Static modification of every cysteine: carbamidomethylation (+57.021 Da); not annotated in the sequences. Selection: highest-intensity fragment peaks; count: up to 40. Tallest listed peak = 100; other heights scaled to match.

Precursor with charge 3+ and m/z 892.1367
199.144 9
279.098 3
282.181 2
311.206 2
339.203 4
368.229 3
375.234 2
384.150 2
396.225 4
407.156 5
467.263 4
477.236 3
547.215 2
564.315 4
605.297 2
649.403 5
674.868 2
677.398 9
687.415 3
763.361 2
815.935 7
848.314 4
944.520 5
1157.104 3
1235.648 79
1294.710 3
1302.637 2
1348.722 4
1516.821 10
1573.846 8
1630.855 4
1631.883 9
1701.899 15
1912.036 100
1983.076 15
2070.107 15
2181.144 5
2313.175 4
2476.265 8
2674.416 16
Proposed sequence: VVYDQSAPLAGGPALPGHQEGGVVVTR
ID confidence: 0.99
Modified residues: none
Formula: C118H188N34O37
Monoisotopic mass: 2673.3875 Da
Precursor error: +0.3 ppm
Matched intensity: 83%
Backbone bonds with an ion: 15 of 26
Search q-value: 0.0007
From protein: FERM adjacent domain-containing protein (NEMVEDRAFT_v1g171267, A7SJJ2)
Position in protein: 524-550
Species: Nematostella vectensis
Measured neutral mass: 2673.388 Da
Order not shown by the fragments: P8-L9, P13-A14, P16-H18, Q19-E20, G21-V24, V25-R27
Assignments:
y3 375.23
y7 687.42
y9 944.52
y12 1235.65
y13 1348.72
y13^2 674.87
y15 1516.82
y16 1573.85
y17 1630.86
y17^2 815.94
y18 1701.90
y20 1912.04
y21 1983.08
y22 2070.11
y24 2313.18
y24^2 1157.10
y25 2476.27
b2 199.14
b4 477.24
b5 605.30
b7 763.36
y23-17 2181.14
YD internal 279.10
APL internal 282.18
PLAG internal 339.20
PLAGG internal 396.23
YDQ internal 407.16

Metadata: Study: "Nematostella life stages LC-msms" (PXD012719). The sample is from Nematostella vectensis. Protease: trypsin. What were the spectra measured on? Q Exactive. Fragment peaks have been charge-reduced to 1+ wherever their charge could be determined.